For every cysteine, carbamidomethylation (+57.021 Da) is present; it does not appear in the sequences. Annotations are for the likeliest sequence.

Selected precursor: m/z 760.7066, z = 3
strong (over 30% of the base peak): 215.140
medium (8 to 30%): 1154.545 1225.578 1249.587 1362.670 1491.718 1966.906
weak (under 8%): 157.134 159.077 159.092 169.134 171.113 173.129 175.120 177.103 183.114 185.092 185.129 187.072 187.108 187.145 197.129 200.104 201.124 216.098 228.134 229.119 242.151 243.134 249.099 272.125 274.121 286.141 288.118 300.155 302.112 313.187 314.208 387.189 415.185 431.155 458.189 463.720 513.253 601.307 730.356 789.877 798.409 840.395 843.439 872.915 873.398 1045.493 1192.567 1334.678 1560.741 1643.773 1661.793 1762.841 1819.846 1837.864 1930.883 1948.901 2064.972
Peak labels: 215.140 (y2 +PV), 314.208 (y3 +V), 601.307 (b5), 730.356 (b6 +E), 843.439 (b7 +L), 1045.493 (b9 +SD), 1192.567 (b10 +F), 1249.587 (b11 +G), 1362.670 (b12 +L), 1491.718 (b13 +E), 789.877 (b14++ +S), 840.395 (b15++ +T), 1837.864 (b17 +TG), 1966.906 (b18 +E), 197.129 (y2-H2O), 1560.741 (b14-H2O), 1661.793 (b15-H2O), 1762.841 (b16-H2O), 1819.846 (b17-H2O), 1948.901 (b18-H2O), 1334.678 (a12), 159.077 (TG internal), 171.113 (GL internal), 173.129 (LS-CO internal), 183.114 (LS-H2O internal), 187.072 (GE internal), 201.124 (LS internal), 229.119 (EV internal), 243.134 (EL internal), 286.141 (GEV internal), 288.118 (TGE internal), 300.155 (GLE internal), 387.189 (GLES internal)
Putative peptide: KTFSHELSDFGLESTTGEVPV (0.99)
Modifications: none
Calculated monoisotopic mass: 2279.0958 Da
Share of listed intensity explained: 73%
Bond coverage: 13 of 20
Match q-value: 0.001
Precursor neutral mass: 2279.098 Da

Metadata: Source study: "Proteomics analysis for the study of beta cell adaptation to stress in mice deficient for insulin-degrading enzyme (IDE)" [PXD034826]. Source organism: Mus musculus. The sample: strain: NOD; material: pancreatic islets. Digest: trypsin. The instrument in this experiment was timsTOF. Fragment m/z values are singly charged equivalents where a charge could be assigned, and as recorded otherwise.